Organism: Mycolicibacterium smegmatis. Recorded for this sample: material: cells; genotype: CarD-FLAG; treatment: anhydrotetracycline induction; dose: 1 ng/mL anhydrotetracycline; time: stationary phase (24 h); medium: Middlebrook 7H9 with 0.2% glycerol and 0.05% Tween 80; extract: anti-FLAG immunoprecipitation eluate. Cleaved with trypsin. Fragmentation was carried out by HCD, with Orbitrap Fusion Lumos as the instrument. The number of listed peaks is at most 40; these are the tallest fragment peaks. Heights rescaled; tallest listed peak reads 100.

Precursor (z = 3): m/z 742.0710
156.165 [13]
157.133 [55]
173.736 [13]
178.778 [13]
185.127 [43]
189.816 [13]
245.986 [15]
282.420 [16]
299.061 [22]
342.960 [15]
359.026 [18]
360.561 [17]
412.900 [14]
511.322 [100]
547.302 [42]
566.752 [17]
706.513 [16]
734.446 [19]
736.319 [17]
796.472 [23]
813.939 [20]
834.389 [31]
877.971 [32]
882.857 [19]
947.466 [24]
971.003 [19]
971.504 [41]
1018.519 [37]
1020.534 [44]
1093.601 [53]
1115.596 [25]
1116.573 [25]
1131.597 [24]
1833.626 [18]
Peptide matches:
1. ALVDAGADVIALPAEWVPGPLK with a sodium ion in place of a proton (+21.982 Da) (unlocalised) (toss-up)
Measured neutral mass: 2223.191 Da
What each peak is: y5 at 511.322 | a2 at 157.133 | y10 at 1093.601 | y20 2+ at 1020.534 | b2 at 185.127 | y10 2+ at 547.302 | y19 2+ iso1 at 971.504 | b11 at 1018.519 | y17 2+ at 877.971 | b9 at 834.389 | b10 at 947.466 | b12 at 1131.597 | y7 at 796.472 | y15 2+ at 813.939 | y19 2+ at 971.003